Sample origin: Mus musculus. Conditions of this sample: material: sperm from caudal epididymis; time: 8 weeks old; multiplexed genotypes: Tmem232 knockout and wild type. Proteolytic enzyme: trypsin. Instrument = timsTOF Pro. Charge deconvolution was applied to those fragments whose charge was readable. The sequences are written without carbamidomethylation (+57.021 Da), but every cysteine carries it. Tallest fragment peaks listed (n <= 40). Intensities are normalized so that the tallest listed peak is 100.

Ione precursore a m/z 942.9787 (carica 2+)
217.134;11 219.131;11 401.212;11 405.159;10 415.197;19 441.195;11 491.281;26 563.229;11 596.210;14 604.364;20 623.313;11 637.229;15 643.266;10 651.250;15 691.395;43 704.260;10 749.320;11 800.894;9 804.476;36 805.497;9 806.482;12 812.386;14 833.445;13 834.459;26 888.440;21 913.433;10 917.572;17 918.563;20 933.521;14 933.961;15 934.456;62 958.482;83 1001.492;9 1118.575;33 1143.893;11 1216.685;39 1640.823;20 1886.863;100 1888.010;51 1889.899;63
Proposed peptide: MICTYGNQILSLGSLSK (confidence 99%)
Molecular formula: C81H137N21O26S2
Calculated mass: 1883.9485 Da
Explained intensity: 32%
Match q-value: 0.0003
Measured neutral mass: 1883.943 Da
Residues the ladder does not order: M1-I2, T4-Y5, G6-Q8, G13-K17
Interpreted peaks: 217.134 a2, 405.159 b3, 491.281 y5, 604.364 y6, 691.395 y7, 804.476 y8, 917.572 y9, 933.961 p-18^2, 934.456 p-17^2, 1216.685 y12, 1640.823 y15